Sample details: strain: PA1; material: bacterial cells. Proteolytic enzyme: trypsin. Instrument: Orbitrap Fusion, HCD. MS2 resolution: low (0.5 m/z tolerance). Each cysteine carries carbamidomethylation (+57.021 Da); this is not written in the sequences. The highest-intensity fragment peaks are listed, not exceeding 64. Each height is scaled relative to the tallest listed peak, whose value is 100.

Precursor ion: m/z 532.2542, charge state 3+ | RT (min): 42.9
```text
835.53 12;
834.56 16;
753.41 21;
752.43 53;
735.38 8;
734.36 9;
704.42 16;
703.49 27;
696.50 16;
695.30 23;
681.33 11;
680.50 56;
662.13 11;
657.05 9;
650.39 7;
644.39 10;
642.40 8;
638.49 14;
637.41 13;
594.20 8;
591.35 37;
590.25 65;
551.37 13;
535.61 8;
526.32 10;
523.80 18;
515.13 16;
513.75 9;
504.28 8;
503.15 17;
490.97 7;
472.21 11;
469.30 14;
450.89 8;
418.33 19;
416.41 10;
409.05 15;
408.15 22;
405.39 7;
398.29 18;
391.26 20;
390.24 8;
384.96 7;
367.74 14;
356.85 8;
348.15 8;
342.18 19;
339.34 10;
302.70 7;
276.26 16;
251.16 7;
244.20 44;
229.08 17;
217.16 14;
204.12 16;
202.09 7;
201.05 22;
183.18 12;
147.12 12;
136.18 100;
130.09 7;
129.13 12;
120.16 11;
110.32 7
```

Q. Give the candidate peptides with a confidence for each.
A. {"FLHAGPGYGGSCFPK": "very high, 99%"}

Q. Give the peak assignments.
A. immonium Y (136.18) | b(7) (680.50) | y(7) (752.43) | y(2) (244.20) | y(6) (695.30) | y(7) 13C (753.41) | y(3) (391.26) | b(3) (398.29) | y(4)++ (276.26) | b(4) (469.30) | y(4) (551.37) | y(1) (147.12) | y(1)-H2O (129.13) | immonium F (120.16) | b(7) 13C (681.33) | b(5) (526.32) | b(11)-H2O++ (513.75) | b(9)++ (450.89) | y(10)++ (535.61) | y(6)++ (348.15)